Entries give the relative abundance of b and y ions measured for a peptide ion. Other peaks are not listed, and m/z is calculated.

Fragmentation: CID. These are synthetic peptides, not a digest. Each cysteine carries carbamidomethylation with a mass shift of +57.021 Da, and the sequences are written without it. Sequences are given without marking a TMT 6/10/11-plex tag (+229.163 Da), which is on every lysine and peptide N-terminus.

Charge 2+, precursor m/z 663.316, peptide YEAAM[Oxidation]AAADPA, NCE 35
1139.524 = 100 "b_9"; 1024.497 = 30 "b_8"; 953.460 = 9 "b_7"; 882.423 = 7 "b_6"; 811.386 = 9 "b_5"; 593.313 = 3 "b_3";
515.246 = 4 "y_6"; 444.209 = 3 "y_5"; 393.234 = 1 "b_1"; 373.172 = 3 "y_4"; 302.135 = 13 "y_3"; 187.108 = 4 "y_2"

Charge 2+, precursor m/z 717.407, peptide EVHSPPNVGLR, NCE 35
1259.695 = 13 "b_10"; 1146.610 = 3 "b_9"; 1089.589 = 4 "b_8"; 1075.601 = 36 "y_10"; 990.521 = 4 "b_7"; 976.532 = 74 "y_9";
839.473 = 63 "y_8"; 779.425 = 2 "b_5"; 752.441 = 100 "y_7"; 682.372 = 68 "b_4"; 655.389 = 10 "y_6"; 630.351 = 11 "b_10++";
595.340 = 45 "b_3"; 573.809 = 13 "b_9++"; 558.336 = 2 "y_5"; 545.298 = 9 "b_8++"; 538.304 = 1 "y_10++"; 495.764 = 4 "b_7++";
488.770 = 4 "y_9++"; 458.281 = 47 "b_2"; 444.293 = 6 "y_4"; 376.724 = 1 "y_7++"; 359.213 = 55 "b_1"; 345.224 = 4 "y_3"

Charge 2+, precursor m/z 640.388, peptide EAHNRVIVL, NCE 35
1049.605 = 4 "b_7"; 936.521 = 2 "b_6"; 921.563 = 20 "y_8"; 850.526 = 10 "y_7"; 713.467 = 7 "y_6"; 681.352 = 4 "b_4";
599.424 = 3 "y_5"; 574.841 = 59 "b_8++"; 567.309 = 13 "b_3"; 525.306 = 100 "b_7++"; 468.764 = 28 "b_6++"; 430.250 = 9 "b_2";
419.230 = 34 "b_5++"; 359.213 = 15 "b_1"; 341.180 = 3 "b_4++"; 231.170 = 1 "y_2"

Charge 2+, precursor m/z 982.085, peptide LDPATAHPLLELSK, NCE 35
1620.916 = 6 "y_13"; 1587.894 = 4 "b_13"; 1505.889 = 73 "y_12"; 1500.862 = 4 "b_12"; 1408.836 = 2 "y_11"; 1387.778 = 5 "b_11";
1337.799 = 8 "y_10"; 1258.736 = 5 "b_10"; 1236.751 = 7 "y_9"; 1165.714 = 12 "y_8"; 1145.652 = 5 "b_9"; 1032.568 = 4 "b_8";
1028.655 = 68 "y_7"; 935.515 = 44 "b_7"; 931.603 = 13 "y_6"; 818.518 = 11 "y_5"; 810.962 = 5 "y_13++"; 798.456 = 14 "b_6";
794.451 = 1 "b_13++"; 753.448 = 34 "y_12++"; 750.935 = 3 "b_12++"; 727.419 = 5 "b_5"; 705.434 = 15 "y_4"; 704.922 = 2 "y_11++";
694.393 = 6 "b_11++"; 669.403 = 1 "y_10++"; 629.871 = 1 "b_10++"; 626.371 = 6 "b_4"; 618.879 = 2 "y_9++"; 583.361 = 1 "y_8++";
576.392 = 18 "y_3"; 573.329 = 3 "b_9++"; 555.334 = 5 "b_3"; 516.787 = 1 "b_8++"; 514.831 = 1 "y_7++"; 463.308 = 11 "y_2";
458.281 = 100 "b_2"; 376.276 = 17 "y_1"; 343.254 = 10 "b_1"

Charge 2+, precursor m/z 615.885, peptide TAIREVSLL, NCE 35
1099.667 = 5 "b_8"; 986.583 = 12 "b_7"; 900.551 = 33 "y_8"; 899.551 = 8 "b_6"; 829.514 = 14 "y_7"; 800.483 = 4 "b_5";
716.430 = 11 "y_6"; 671.440 = 4 "b_4"; 550.337 = 100 "b_8++"; 515.339 = 38 "b_3"; 493.795 = 62 "b_7++"; 450.779 = 7 "y_8++";
450.279 = 13 "b_6++"; 431.286 = 1 "y_4"; 415.261 = 3 "y_7++"; 402.255 = 17 "b_2"; 400.745 = 38 "b_5++"; 358.719 = 2 "y_6++";
336.224 = 16 "b_4++"; 332.218 = 3 "y_3"; 331.218 = 14 "b_1"; 245.186 = 7 "y_2"

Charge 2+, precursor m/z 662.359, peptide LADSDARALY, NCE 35
981.464 = 7 "y_9"; 910.427 = 3 "y_8"; 802.414 = 2 "b_6"; 795.400 = 22 "y_7"; 731.377 = 93 "b_5"; 616.350 = 2 "b_4";
593.341 = 100 "y_5"; 571.822 = 9 "b_9++"; 529.318 = 35 "b_3"; 515.280 = 5 "b_8++"; 479.761 = 7 "b_7++"; 414.291 = 3 "b_2";
343.254 = 6 "b_1"

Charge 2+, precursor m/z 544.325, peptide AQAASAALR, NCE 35
913.530 = 43 "b_8"; 800.446 = 100 "b_7"; 787.442 = 48 "y_8"; 729.409 = 38 "b_6"; 659.383 = 41 "y_7"; 658.372 = 23 "b_5";
588.346 = 21 "y_6"; 571.340 = 22 "b_4"; 517.309 = 11 "y_5"; 500.303 = 26 "b_3"; 430.277 = 12 "y_4"; 429.266 = 30 "b_2";
359.240 = 4 "y_3"; 301.207 = 28 "b_1"; 288.203 = 4 "y_2"; 175.119 = 27 "y_1"

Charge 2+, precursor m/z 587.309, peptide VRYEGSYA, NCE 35
1084.562 = 3 "b_7"; 921.499 = 18 "b_6"; 845.379 = 7 "y_7"; 834.467 = 5 "b_5"; 777.446 = 4 "b_4"; 689.278 = 2 "y_6";
648.403 = 2 "b_3"; 542.785 = 100 "b_7++"; 526.214 = 1 "y_5"; 485.340 = 5 "b_2"; 461.253 = 36 "b_6++"; 417.737 = 8 "b_5++";
389.226 = 68 "b_4++"; 329.239 = 5 "b_1"; 253.118 = 12 "y_2"

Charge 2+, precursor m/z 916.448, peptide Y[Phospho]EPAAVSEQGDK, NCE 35
1456.620 = 68 "b_11"; 1359.695 = 21 "y_11"; 1341.593 = 14 "b_10"; 1284.571 = 15 "b_9"; 1230.653 = 100 "y_10"; 1156.512 = 17 "b_8";
1133.600 = 5 "y_9"; 1062.563 = 43 "y_8"; 1027.470 = 3 "b_7"; 991.526 = 36 "y_7"; 940.438 = 59 "b_6"; 892.457 = 80 "y_6";
841.369 = 59 "b_5"; 805.425 = 15 "y_5"; 770.332 = 51 "b_4"; 699.295 = 7 "b_3"; 676.383 = 26 "y_4"; 602.242 = 73 "b_2";
548.324 = 20 "y_3"; 491.303 = 6 "y_2"; 473.200 = 28 "b_1"; 376.276 = 79 "y_1"

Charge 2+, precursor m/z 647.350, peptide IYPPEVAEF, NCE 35
1128.614 = 6 "b_8"; 999.571 = 38 "b_7"; 951.446 = 4 "y_8"; 928.534 = 56 "b_6"; 829.466 = 40 "b_5"; 788.383 = 19 "y_7";
603.370 = 2 "b_3"; 506.318 = 25 "b_2"; 465.234 = 100 "y_4"; 366.166 = 15 "y_3"; 343.254 = 4 "b_1"; 295.129 = 10 "y_2"